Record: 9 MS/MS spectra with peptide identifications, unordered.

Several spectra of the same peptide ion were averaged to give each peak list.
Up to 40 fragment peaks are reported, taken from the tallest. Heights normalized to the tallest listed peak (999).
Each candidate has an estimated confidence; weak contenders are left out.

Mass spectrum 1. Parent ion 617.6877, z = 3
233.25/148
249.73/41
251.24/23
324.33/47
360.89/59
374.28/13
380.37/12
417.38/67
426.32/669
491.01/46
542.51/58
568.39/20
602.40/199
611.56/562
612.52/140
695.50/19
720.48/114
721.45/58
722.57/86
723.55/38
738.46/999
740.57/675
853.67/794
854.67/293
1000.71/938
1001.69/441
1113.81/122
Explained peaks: y4++ at 249.73, b7-H2O++ at 417.38, b7++ at 426.32, b8-H2O++ at 491.01, y5+ at 611.56, y5+ M+1 at 612.52, b6-H2O+ at 720.48, y6-H2O+ at 722.57, b6+ at 738.46, y6+ at 740.57, y7+ at 853.67, y7+ M+1 at 854.67, y8+ at 1000.71, y8+ M+1 at 1001.69, y9+ at 1113.81
Call: IRDTDHLFLELPLLR - 0.90
Molecular formula: C85H139N23O23
Bond coverage: 6 of 14

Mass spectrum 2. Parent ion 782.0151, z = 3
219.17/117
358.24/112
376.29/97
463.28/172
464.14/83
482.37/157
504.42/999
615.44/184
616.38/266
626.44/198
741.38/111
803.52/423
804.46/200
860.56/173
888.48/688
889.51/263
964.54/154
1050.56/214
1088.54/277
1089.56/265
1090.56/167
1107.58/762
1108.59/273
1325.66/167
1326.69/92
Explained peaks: b4-H2O+ at 463.28, y8++ at 482.37, y4+ at 504.42, y5-NH3+ at 615.44, a5+ at 616.38, b6+ at 741.38, y7+ at 803.52, y7+ M+1 at 804.46, a7+ at 860.56, b7+ at 888.48, b7+ M+1 at 889.51, y9+ at 1050.56, b9-H2O+ at 1088.54, y10+ at 1107.58, y10+ M+1 at 1108.59, y12+ at 1325.66, y12+ M+1 at 1326.69
Call: HTNQYPFMSMGSC[Carbamidomethyl]GNQPLFK - 0.90
Molecular formula: C102H150N28O30S3
Bond coverage: 8 of 19

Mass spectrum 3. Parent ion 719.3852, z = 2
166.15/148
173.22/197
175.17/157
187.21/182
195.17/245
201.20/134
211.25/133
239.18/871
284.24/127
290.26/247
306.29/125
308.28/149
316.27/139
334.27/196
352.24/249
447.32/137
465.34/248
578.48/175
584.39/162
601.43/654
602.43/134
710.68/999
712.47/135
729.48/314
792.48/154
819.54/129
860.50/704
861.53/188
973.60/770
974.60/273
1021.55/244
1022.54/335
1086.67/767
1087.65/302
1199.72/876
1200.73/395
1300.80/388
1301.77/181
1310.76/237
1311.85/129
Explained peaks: y1+ at 175.17, a2+ at 211.25, b2+ at 239.18, b3-H2O+ at 334.27, b3+ at 352.24, b4-H2O+ at 447.32, b4+ at 465.34, b5+ at 578.48, y5-NH3+ at 584.39, y5+ at 601.43, y5+ M+1 at 602.43, prec-H2O++ at 710.68, y6-NH3+ at 712.47, y6+ at 729.48, b7-H2O+ at 819.54, y7+ at 860.50, y7+ M+1 at 861.53, y8+ at 973.60, y8+ M+1 at 974.60, b9+ at 1021.55, y9+ at 1086.67, y9+ M+1 at 1087.65, y10+ at 1199.72, y10+ M+1 at 1200.73, y11+ at 1300.80, y11+ M+1 at 1301.77
Call: HTIILMQPSQNR - 0.99
Molecular formula: C61H104N20O18S
Bond coverage: 9 of 11

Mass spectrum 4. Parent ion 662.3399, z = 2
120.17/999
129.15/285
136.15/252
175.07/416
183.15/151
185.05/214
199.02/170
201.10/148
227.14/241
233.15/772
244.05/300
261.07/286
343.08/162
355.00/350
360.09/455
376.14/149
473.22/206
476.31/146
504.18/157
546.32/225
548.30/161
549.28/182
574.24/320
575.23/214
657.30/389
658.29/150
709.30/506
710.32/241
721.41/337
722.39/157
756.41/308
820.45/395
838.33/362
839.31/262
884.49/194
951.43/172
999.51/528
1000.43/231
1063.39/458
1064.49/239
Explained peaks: y1+ at 175.07, a2+ at 233.15, b2+ at 261.07, y3-NH3+ at 343.08, y3+ at 360.09, b3+ at 376.14, y4+ at 473.22, b4+ at 504.18, y5+ at 574.24, y6+ at 721.41, y6+ M+1 at 722.39, y7+ at 820.45, y9+ at 1063.39, y9+ M+1 at 1064.49
Call: FLDQVM[Oxidation]TLGQR - 0.99
Molecular formula: C57H94N16O18S
Bond coverage: 8 of 10

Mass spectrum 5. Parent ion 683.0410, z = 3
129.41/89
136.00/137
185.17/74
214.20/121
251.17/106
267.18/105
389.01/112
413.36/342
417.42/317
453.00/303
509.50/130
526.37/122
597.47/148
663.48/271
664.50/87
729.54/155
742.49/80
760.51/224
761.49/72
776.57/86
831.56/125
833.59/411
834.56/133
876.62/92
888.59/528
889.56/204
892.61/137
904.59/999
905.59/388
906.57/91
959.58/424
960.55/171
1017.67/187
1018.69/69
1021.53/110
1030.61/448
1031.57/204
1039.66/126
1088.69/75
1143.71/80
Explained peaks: b2+ at 251.17, b8++ at 389.01, y3+ at 413.36, b9++ at 417.42, b10++ at 453.00, b11++ at 509.50, y4+ at 526.37, y5+ at 597.47, b7+ at 663.48, b7+ M+1 at 664.50, y6-H2O+ at 742.49, y6+ at 760.51, b8+ at 776.57, y7+ at 831.56, b9+ at 833.59, b9+ M+1 at 834.56, y8+ at 888.59, y8+ M+1 at 889.56, b10+ at 904.59, b10+ M+1 at 905.59, y9+ at 959.58, y9+ M+1 at 960.55, b11+ at 1017.67, b11+ M+1 at 1018.69, y10+ at 1030.61, y10+ M+1 at 1031.57, b12+ at 1088.69, y11+ at 1143.71
Call: HLGQLGGLGAIAAGAYAIHEK - 0.99
Molecular formula: C92H147N27O26
Bond coverage: 13 of 20

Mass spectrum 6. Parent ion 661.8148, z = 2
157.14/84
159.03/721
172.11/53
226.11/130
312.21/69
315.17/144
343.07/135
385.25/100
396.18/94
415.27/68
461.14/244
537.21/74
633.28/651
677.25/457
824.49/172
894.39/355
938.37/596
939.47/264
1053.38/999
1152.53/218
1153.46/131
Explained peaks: y3-NH3+ at 315.17, b4+ at 385.25, y4+ at 461.14, y12++ at 633.28, y6+ at 677.25, y7+ at 824.49, y9+ at 938.37, y9+ M+1 at 939.47, y10+ at 1053.38, y11+ at 1152.53, y11+ M+1 at 1153.46
Call: GLVDGGFSEEANK - 0.99
Molecular formula: C56H87N15O22
Bond coverage: 7 of 12

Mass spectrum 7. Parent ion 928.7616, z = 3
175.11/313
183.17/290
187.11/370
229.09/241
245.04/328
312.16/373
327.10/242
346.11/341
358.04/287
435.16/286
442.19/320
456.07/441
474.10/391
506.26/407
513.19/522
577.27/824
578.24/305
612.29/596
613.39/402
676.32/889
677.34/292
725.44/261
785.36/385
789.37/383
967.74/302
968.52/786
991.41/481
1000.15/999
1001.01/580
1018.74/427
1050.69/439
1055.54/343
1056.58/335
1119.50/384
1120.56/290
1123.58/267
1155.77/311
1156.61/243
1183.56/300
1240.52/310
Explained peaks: y1+ at 175.11, y3+ at 435.16, b5+ at 474.10, y4+ at 506.26, y5+ at 577.27, y5+ M+1 at 578.24, y6+ at 676.32, y6+ M+1 at 677.34, b14++ at 725.44, b8+ at 785.36, y7+ at 789.37, y20++ at 1050.69, y11+ at 1119.50, y11+ M+1 at 1120.56, y22++ at 1155.77
Call: GTEDAPITPFTGDM[Oxidation]SQ[Deamidated]SGDAIVAALM[Oxidation]R - 0.90
Molecular formula: C116H186N30O45S2
Bond coverage: 11 of 26

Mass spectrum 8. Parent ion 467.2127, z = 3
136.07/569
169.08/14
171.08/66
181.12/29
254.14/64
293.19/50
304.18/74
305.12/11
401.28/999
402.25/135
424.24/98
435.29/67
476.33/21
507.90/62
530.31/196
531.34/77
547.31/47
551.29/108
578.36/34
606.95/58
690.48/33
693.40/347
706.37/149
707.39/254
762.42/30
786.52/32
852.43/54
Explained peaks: imm(Y) at 136.07, y2+ at 304.18, y3+ at 401.28, y3+ M+1 at 402.25, y4+ at 530.31, y4+ M+1 at 531.34, b7+ at 578.36, y5+ at 693.40, b8+ at 707.39, b9-H2O+ at 852.43
Call: GGGHTAPEYEPER - 0.90
Molecular formula: C59H86N18O22
Bond coverage: 5 of 12

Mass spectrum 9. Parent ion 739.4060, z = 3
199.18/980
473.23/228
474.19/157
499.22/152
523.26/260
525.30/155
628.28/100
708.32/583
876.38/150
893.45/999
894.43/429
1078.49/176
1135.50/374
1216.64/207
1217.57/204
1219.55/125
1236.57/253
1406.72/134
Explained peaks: a2+ at 199.18, y5+ at 523.26, b5+ at 525.30, y7+ at 708.32, y9-NH3+ at 876.38, y9+ at 893.45, y9+ M+1 at 894.43, y11+ at 1078.49, y12+ at 1135.50, y13-NH3+ at 1219.55, y13+ at 1236.57, y15+ at 1406.72
Call: IINIASVVGLTGNAGQANYAAAK - 0.90
Molecular formula: C97H162N28O31
Bond coverage: 8 of 22

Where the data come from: The sample comes from Zea mays. Fragmentation | HCD. MS2 resolution: low (0.5 m/z tolerance).